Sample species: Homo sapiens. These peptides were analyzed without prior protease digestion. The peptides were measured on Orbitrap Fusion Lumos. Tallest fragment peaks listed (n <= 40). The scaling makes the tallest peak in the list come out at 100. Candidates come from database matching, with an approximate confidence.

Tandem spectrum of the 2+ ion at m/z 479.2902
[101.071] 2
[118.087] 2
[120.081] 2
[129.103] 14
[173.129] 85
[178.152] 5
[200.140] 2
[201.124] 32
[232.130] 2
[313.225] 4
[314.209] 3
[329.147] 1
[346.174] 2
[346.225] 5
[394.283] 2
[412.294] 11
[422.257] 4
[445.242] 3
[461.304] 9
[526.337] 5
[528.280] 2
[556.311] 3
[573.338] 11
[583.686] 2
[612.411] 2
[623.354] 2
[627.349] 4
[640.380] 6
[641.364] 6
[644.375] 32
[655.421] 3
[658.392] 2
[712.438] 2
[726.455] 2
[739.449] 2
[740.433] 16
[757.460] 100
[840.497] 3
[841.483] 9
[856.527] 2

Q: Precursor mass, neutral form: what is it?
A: 956.566 Da, which is the difference m/z − 1.00728 multiplied by 2.

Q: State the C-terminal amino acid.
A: The residue is valine (V).

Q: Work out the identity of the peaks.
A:
y1	118.087
a2	173.129
AK internal	200.140
b2	201.124
y2	232.130
IAK internal	313.225
b3	314.209
y3-NH3	329.147
y3	346.174
VIAK internal	412.294
y4	445.242
y5-NH3	556.311
y5	573.338
b6	612.411
y6-NH3	627.349
y6	644.375
b7	726.455
y7-NH3	740.433
y7	757.460
b8	840.497
y8	856.527

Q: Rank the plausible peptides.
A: TVIAKVNNV (very strong)

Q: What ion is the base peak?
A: It is y7 at m/z 757.460: the last 7 residues (IAKVNNV), charge 1+.

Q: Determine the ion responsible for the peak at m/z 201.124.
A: That peak, m/z 201.124, is b2: the first 2 residues (TV), charge 1+.

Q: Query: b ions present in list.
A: b2, b3, b6, b7 and b8.